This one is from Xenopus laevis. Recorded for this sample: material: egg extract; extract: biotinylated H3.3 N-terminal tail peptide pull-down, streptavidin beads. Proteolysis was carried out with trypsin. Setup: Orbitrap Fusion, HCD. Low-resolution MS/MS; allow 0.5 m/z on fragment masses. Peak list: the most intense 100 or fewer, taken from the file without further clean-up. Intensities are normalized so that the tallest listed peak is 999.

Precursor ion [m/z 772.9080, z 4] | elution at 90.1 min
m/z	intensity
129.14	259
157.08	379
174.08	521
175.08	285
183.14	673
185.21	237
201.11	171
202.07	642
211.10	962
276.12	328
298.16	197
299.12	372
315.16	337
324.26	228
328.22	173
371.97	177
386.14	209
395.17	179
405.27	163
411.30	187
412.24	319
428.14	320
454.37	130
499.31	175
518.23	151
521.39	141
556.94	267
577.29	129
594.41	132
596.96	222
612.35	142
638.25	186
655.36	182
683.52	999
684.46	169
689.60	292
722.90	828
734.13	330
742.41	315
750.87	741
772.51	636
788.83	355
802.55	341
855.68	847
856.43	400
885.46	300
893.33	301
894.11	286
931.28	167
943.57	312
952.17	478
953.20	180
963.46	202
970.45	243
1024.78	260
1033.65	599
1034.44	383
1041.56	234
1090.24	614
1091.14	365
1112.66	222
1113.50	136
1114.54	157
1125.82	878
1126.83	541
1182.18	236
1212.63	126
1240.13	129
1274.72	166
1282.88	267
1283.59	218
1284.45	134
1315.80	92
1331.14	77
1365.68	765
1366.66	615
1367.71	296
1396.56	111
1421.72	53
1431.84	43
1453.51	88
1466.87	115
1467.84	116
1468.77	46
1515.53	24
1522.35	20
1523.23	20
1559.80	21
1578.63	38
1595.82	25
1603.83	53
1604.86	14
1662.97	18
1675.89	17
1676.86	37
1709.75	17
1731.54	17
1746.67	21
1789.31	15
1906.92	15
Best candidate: NSPLISNLALYDIAHTPGVAADLSHIETR
Probability: 0.99
Modified residues: none
Formula: C136H218N38O44
Precursor error: +1.3 ppm
Explained intensity: 57%
Bonds covered: 23 of 28
Measured neutral mass: 3087.603 Da
Order taken from the database: N1-S2, I13-A14, P17-V19, T28-R29
Peak assignments: 157.08 (y1-H2O), 174.08 (a2), 202.07 (b2), 276.12 (y2), 299.12 (b3), 328.22 (y5 2+), 371.97 (y6 2+), 395.17 (b4-NH3), 405.27 (y3), 412.24 (b4), 428.14 (y7 2+), 518.23 (y4), 521.39 (y9 2+), 556.94 (y10 2+), 594.41 (b6-H2O), 596.96 (y17 3+), 612.35 (b6), 638.25 (y5-NH3), 655.36 (y5), 689.60 (y19 3+), 734.13 (y14 2+), 742.41 (y6), 750.87 (y21 3+), 788.83 (y22 3+), 802.55 (y15 2+), 855.68 (y7 or y24 3+), 893.33 (y25 3+), 952.17 (y18 2+), 963.46 (y27 3+), 970.45 (y8), 1024.78 (b20 2+ or y19-H2O 2+), 1033.65 (y19 2+), 1041.56 (y9), 1090.24 (y20 2+), 1112.66 (y10), 1113.50 (y10 isotope), 1125.82 (y21 2+), 1182.18 (y22 2+), 1282.88 (y24 2+), 1283.59 (b12-H2O), 1284.45 (b12-H2O isotope), 1365.68 (y13), 1366.66 (y13 isotope), 1466.87 (y14), 1467.84 (b14-H2O), 1603.83 (y15)